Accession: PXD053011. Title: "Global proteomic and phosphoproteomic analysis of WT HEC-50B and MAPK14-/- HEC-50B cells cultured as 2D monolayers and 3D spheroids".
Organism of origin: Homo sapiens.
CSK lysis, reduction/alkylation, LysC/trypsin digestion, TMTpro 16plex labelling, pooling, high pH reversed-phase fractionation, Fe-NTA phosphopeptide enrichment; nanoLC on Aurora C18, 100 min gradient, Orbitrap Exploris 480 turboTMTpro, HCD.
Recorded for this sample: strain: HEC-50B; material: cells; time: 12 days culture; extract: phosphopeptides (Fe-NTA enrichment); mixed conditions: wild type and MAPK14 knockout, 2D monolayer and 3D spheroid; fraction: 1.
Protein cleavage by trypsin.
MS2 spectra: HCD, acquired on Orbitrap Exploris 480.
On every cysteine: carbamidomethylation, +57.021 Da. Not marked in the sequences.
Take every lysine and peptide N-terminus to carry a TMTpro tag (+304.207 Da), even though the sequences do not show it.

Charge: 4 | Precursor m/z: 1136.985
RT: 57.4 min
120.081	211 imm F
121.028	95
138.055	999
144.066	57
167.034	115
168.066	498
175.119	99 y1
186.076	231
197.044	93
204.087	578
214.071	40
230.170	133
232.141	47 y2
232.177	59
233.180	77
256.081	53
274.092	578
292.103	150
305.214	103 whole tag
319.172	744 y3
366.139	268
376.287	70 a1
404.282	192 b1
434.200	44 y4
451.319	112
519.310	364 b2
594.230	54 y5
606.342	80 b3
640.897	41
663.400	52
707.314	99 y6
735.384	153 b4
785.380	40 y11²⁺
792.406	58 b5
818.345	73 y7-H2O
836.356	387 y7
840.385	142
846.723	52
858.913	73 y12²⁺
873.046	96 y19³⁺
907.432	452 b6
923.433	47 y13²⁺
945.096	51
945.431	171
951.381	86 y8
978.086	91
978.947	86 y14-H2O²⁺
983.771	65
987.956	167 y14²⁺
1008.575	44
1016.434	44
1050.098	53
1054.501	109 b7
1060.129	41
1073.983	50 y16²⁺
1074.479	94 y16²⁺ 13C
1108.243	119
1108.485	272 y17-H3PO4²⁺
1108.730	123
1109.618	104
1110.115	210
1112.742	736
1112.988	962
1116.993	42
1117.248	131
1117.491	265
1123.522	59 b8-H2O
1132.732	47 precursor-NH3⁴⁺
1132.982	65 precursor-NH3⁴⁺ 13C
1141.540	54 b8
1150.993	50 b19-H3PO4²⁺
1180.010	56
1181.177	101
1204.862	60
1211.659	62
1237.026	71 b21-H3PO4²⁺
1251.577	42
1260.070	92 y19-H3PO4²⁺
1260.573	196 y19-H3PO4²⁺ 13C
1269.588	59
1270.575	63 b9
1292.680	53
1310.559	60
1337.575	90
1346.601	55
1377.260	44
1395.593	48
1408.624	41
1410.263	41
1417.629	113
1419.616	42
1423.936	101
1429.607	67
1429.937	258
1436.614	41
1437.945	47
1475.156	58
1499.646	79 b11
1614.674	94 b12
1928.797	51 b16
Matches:
#1 VDSEGDFSENDDAAGDFRS(+79.97)GDEEFKGEDELCDSGR: 99%
Modifications: phosphorylation on S19 | Formula: C171[13C]14H277N46[15N]4O79PS | Protein match: A-kinase anchor protein 8 (AKAP8, O43823) | Residues the ladder does not order: N10-D11, A13-D16, F17-S19, G20-D21, K25-E27